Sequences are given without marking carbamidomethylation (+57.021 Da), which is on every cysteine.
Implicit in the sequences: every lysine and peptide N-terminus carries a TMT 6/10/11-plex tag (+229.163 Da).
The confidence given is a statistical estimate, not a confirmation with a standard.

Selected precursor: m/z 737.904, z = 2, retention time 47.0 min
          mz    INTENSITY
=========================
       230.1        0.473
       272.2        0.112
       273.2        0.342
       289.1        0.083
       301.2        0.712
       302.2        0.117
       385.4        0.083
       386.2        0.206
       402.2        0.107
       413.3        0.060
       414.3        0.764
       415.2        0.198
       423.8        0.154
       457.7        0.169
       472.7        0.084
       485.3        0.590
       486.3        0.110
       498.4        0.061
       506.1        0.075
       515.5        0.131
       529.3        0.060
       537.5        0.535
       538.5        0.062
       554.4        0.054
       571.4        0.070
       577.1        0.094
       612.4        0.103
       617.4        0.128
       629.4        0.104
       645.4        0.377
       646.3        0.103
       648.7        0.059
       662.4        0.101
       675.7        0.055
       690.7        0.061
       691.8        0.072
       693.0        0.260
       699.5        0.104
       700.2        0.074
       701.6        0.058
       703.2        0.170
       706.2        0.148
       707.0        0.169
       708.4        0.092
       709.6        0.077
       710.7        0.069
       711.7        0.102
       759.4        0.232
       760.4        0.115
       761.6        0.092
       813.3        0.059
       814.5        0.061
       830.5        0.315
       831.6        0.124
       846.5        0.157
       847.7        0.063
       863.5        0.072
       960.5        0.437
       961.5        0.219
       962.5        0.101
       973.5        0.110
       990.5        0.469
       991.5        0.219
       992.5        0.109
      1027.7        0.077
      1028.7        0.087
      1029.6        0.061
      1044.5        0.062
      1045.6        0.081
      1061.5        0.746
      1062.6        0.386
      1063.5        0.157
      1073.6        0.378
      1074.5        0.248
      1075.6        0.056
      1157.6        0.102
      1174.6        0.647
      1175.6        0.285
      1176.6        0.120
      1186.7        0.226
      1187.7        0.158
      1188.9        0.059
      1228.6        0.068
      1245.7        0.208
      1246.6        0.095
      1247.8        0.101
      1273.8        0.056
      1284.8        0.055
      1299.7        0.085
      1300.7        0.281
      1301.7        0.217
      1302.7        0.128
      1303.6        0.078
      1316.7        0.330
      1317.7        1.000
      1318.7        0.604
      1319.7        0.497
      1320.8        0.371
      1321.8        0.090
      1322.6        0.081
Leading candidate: ALACNSNLLNR
ID confidence: very strong, 99%
Modifications: only the fixed ones
Elemental formula: C58[13C]4H108N19[15N]O19S
Matched intensity: 54%
Measured neutral mass: 1473.793 Da
Annotated peaks: 414.3 is b2, 1061.5 is y9, 301.2 is b1, 1174.6 is y10, 485.3 is b3, 990.5 is y8, 960.5 is b7, 1062.6 is y9 13C, 1073.6 is b8, 645.4 is b4, 273.2 is a1, 830.5 is y7, 1175.6 is y10 13C, 1300.7 is b10, 1074.5 is b8 13C, 759.4 is b5, 1186.7 is b9, 991.5 is y8 13C, 961.5 is b7 13C, 1301.7 is b10 13C, 386.2 is a2, 415.2 is b2 13C, 1187.7 is b9 13C, 846.5 is b6, 515.5 is y4, 617.4 is a4, 831.6 is y7 13C, 760.4 is b5 13C, 486.3 is b3 13C, 973.5 is y8-NH3, 402.2 is y3, 629.4 is y5, 646.3 is b4 13C, 612.4 is y5-NH3, 1157.6 is y10-NH3, 289.1 is y2, 1045.6 is a8, 847.7 is b6 13C, 1044.5 is y9-NH3, 498.4 is y4-NH3

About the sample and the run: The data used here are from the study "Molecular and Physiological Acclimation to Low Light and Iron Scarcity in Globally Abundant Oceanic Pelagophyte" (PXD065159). Sample organism: Pelagomonas calceolata. Recorded for this sample: strain: CCMP1756; material: cells; medium: Aquil synthetic seawater; mixed conditions: iron replete, deplete and resupply at high and low light, day and night, plus pooled reference; fraction: 4. The digestion used trypsin. Instrument: LTQ Orbitrap Velos, CID. Fragment tolerance: 0.5 m/z.